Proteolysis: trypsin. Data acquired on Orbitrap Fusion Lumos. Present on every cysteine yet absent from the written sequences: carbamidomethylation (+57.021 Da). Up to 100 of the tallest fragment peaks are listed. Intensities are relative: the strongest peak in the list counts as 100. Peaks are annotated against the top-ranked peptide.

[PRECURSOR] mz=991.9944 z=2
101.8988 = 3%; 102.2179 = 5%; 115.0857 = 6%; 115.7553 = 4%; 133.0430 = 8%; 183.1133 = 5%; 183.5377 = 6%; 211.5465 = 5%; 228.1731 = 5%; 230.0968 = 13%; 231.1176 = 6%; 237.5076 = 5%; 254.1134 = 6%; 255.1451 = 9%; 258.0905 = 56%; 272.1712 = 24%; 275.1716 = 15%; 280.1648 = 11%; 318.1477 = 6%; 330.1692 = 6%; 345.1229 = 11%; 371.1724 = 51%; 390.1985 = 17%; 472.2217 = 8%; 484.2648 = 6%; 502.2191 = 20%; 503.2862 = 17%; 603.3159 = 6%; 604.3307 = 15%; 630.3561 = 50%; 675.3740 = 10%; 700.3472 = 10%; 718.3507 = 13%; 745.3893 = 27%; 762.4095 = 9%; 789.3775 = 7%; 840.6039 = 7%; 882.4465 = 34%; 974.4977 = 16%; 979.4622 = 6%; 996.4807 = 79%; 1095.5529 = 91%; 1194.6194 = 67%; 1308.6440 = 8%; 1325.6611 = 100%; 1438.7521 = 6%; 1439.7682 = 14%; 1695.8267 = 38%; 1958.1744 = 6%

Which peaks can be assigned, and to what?
272.1712: y2, 630.3561: y6, 745.3893: y7, 882.4465: y8, 996.4807: y9, 1095.5529: y10, 1194.6194: y11, 1325.6611: y12, 1438.7521: y13, 1695.8267: y15, 255.1451: y2-NH3, 979.4622: y9-NH3, 1308.6440: y12-NH3, 183.1133: b2-H2O, 230.0968: int PC-CO, 231.1176: int MV, 258.0905: int PC, 345.1229: int SPC, 371.1724: int PCI, 700.3472: int PCIMVV, 133.0430: imm. C(cam)

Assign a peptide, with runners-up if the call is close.
- LSSPCIMVVNHDASSIPR (very strong, 99%)

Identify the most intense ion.
The m/z 1325.6611 peak is y12, meaning the last 12 residues (MVVNHDASSIPR), charge 1+.

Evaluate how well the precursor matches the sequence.
Error +1.5 ppm vs. calculated m/z 991.9930.

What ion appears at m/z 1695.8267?
The ion y15 accounts for m/z 1695.8267: the last 15 residues (PCIMVVNHDASSIPR), charge 1+.

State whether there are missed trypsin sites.
The peptide contains none.